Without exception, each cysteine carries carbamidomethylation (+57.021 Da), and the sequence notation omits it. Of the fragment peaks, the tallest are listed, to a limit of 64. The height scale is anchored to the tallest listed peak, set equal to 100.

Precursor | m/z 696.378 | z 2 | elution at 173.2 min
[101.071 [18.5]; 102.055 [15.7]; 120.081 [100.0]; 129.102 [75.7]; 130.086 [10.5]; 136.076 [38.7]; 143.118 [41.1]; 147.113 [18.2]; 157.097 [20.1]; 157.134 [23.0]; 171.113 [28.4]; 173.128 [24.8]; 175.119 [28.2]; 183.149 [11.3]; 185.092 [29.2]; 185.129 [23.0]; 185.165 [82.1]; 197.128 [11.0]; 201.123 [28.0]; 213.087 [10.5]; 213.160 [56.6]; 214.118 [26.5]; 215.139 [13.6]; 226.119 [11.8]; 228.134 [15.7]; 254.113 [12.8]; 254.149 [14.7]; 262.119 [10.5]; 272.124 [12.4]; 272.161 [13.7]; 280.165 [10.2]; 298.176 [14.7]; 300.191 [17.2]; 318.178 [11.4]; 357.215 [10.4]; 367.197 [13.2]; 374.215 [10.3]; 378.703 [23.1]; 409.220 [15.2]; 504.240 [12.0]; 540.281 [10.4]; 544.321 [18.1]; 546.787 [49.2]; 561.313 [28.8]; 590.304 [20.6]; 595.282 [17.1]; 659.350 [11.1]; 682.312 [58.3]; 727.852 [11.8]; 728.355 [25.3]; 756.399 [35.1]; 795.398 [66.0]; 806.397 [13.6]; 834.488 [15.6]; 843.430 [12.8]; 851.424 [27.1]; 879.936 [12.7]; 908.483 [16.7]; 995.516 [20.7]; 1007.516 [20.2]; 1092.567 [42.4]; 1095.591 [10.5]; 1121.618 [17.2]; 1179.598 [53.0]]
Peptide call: VISPSILSADFSR (confidence 0.99)
Calculated monoisotopic mass: 1390.7456 Da
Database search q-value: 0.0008
Specificity: one end was not made by the enzyme
Identified fragments:
[101.071 [18.5] = unknown; 102.055 [15.7] = unknown; 120.081 [100.0] = immonium F; 129.102 [75.7] = unknown; 130.086 [10.5] = unknown; 136.076 [38.7] = unknown; 143.118 [41.1] = unknown; 147.113 [18.2] = unknown; 157.097 [20.1] = internal-SP-CO; 157.134 [23.0] = unknown; 171.113 [28.4] = unknown; 173.128 [24.8] = internal-IS-CO; 175.119 [28.2] = y1; 183.149 [11.3] = unknown; 185.092 [29.2] = internal-SP; 185.129 [23.0] = unknown; 185.165 [82.1] = a2; 197.128 [11.0] = unknown; 201.123 [28.0] = internal-IS; 213.087 [10.5] = unknown; 213.160 [56.6] = b2; 214.118 [26.5] = unknown; 215.139 [13.6] = unknown; 226.119 [11.8] = unknown; 228.134 [15.7] = unknown; 254.113 [12.8] = internal-SPS-H2O; 254.149 [14.7] = internal-LSA-H2O; 262.119 [10.5] = unknown; 272.124 [12.4] = internal-SPS; 272.161 [13.7] = internal-LSA; 280.165 [10.2] = internal-ISP-H2O; 298.176 [14.7] = internal-ISP; 300.191 [17.2] = b3; 318.178 [11.4] = unknown; 357.215 [10.4] = unknown; 367.197 [13.2] = unknown; 374.215 [10.3] = unknown; 378.703 [23.1] = unknown; 409.220 [15.2] = y3; 504.240 [12.0] = unknown; 540.281 [10.4] = unknown; 544.321 [18.1] = unknown; 546.787 [49.2] = y10^2; 561.313 [28.8] = unknown; 590.304 [20.6] = y11^2; 595.282 [17.1] = y5; 659.350 [11.1] = unknown; 682.312 [58.3] = y6; 727.852 [11.8] = unknown; 728.355 [25.3] = unknown; 756.399 [35.1] = unknown; 795.398 [66.0] = y7; 806.397 [13.6] = unknown; 834.488 [15.6] = unknown; 843.430 [12.8] = unknown; 851.424 [27.1] = unknown; 879.936 [12.7] = unknown; 908.483 [16.7] = y8; 995.516 [20.7] = y9; 1007.516 [20.2] = unknown; 1092.567 [42.4] = y10; 1095.591 [10.5] = unknown; 1121.618 [17.2] = unknown; 1179.598 [53.0] = y11]

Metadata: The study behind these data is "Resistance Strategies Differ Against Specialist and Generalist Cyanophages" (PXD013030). Conditions of this sample: organism: Synechococcus; treatment: cyanophage infection. The digestion used trypsin. Setup: Q Exactive, HCD.